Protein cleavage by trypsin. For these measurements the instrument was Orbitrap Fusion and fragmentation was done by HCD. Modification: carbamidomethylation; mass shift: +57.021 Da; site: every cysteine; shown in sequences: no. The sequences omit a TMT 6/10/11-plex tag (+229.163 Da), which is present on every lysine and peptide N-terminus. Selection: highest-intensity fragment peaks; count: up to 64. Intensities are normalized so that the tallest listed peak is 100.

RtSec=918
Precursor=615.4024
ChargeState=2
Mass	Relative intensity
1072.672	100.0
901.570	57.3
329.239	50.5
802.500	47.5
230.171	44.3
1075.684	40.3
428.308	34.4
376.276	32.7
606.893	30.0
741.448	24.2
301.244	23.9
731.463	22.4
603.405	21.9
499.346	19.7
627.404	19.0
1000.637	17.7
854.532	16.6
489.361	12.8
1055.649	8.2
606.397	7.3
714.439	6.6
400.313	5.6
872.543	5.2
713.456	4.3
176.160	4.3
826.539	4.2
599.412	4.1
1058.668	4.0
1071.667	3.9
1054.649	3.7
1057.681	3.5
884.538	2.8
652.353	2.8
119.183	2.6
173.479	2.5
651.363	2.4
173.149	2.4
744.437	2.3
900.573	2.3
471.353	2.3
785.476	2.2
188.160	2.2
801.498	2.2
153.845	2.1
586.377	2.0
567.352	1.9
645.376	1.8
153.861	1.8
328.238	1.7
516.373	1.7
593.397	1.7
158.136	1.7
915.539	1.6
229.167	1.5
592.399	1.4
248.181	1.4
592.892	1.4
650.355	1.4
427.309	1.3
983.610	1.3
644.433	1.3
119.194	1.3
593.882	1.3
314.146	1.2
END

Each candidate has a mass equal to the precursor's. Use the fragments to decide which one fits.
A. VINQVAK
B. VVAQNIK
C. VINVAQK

VVAQNIK, labeled B.

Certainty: confident, 99%
Fragment matches: 901.570 is y6 | 329.239 is b1 | 802.500 is y5 | 230.171 is whole tag | 428.308 is b2 | 376.276 is y1 | 606.893 is p-NH3(2+) | 741.448 is b5 | 301.244 is a1 | 731.463 is y4 | 603.405 is y3 | 499.346 is b3 | 627.404 is b4 | 854.532 is b6 | 489.361 is y2 | 606.397 is p-H2O(2+) | 714.439 is y4-NH3 | 400.313 is a2 | 713.456 is y4-H2O | 826.539 is a6 | 599.412 is a4 | 884.538 is y6-NH3 | 471.353 is a3 | 785.476 is y5-NH3 | 586.377 is y3-NH3 | 314.146 is internal AQN